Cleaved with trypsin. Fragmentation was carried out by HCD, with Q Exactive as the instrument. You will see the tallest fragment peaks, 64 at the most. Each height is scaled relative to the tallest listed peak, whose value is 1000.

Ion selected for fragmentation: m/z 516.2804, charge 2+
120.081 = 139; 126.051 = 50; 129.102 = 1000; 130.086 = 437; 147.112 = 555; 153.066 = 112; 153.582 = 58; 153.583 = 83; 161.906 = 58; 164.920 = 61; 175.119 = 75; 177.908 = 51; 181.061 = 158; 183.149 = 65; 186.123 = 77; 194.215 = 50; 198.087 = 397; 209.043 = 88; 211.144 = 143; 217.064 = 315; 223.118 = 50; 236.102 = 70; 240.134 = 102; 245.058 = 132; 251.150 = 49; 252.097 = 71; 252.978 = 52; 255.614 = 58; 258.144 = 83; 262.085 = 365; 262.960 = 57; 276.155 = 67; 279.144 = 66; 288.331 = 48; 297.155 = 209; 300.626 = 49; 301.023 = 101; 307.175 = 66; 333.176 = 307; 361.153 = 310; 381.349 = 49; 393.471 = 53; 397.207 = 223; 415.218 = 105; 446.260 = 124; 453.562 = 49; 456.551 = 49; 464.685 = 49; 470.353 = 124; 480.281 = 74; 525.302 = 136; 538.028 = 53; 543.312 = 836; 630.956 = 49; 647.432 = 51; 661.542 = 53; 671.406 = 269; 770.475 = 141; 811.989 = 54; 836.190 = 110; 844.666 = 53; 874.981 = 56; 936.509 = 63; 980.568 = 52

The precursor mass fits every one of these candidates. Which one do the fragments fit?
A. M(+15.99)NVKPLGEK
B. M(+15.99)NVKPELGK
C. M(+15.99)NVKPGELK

A (M(+15.99)NVKPLGEK).

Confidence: 99%
Interpreted peaks:
y1-H2O 129.102
y1-NH3 130.086
y1 147.112
PL-CO internal 183.149
b2-CH4SO 198.087
PL internal 211.144
b2-NH3 245.058
y2-H2O 258.144
b2 262.085
y2 276.155
b3-CH4SO 297.155
y3 333.176
b3 361.153
PLGE internal 397.207
y4 446.260
y5-H2O 525.302
y5 543.312
y6 671.406
y7 770.475